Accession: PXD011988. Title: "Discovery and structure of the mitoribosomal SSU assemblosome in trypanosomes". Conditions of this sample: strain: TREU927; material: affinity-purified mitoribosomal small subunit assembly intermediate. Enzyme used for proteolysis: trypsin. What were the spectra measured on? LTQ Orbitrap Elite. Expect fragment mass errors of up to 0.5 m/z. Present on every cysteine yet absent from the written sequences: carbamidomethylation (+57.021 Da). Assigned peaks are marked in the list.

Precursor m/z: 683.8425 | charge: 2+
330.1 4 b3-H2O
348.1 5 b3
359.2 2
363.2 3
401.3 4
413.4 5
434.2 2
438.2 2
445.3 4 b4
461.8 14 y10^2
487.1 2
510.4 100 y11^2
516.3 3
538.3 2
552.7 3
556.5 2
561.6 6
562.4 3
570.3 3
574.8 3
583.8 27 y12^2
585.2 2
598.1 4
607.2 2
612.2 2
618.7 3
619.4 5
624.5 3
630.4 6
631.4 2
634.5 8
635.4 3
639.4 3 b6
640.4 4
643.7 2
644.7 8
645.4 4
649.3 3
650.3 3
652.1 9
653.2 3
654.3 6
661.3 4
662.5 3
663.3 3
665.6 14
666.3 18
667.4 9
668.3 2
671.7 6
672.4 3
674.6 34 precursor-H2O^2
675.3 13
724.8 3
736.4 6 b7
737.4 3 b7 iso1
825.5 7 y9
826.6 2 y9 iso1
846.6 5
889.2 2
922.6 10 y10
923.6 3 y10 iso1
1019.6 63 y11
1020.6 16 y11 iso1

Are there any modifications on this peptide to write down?
Yes, it has oxidation on M3.

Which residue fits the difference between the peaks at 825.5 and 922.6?
Subtraction gives 97.1, which matches the residue mass of proline (P) (97.1).

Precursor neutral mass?
Taking the proton mass 1.00728 off the m/z and then multiplying by 2 gives 1365.670 Da.

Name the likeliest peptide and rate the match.
1. VTM[+15.9949]PPPPGGEVGGR - 99%

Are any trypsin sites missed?
Missed cleavages: none.